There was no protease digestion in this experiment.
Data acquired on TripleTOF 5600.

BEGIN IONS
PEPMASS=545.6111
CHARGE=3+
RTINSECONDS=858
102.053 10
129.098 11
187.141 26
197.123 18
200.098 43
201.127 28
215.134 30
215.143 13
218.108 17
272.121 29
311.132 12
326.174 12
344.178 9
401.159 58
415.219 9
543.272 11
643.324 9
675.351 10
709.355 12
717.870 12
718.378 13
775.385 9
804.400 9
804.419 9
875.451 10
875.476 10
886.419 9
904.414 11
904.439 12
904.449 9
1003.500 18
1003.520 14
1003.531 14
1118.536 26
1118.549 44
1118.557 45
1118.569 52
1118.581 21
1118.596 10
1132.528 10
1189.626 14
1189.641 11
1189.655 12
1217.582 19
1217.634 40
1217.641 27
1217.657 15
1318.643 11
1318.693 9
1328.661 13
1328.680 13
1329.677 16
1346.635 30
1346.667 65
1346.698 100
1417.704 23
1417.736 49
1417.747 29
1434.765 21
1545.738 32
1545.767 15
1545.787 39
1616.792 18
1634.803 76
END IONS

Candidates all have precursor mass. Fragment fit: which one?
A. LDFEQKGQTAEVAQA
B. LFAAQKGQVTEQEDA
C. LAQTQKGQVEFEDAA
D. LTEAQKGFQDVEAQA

D
How many b and y ions does each candidate match? 6 for A, 1 for B, 1 for C and 13 for D.

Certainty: secure
Annotated peaks: Imm-E (102.053); a2 (187.141); b2-H2O (197.123); b2 (215.143); y2 (218.108); y3-NH3 (272.121); b3-H2O (326.174); b3 (344.178); y4-NH3 (401.159); b4 (415.219); b5 (543.272); b13^2 (709.355); b8 (875.451); b9 (1003.520); b10 (1118.549); a11 (1189.626); b11 (1217.634); b12-H2O (1328.661); b12-NH3 (1329.677); b12 (1346.667); b13 (1417.704); b14 (1545.767); parent (1634.803)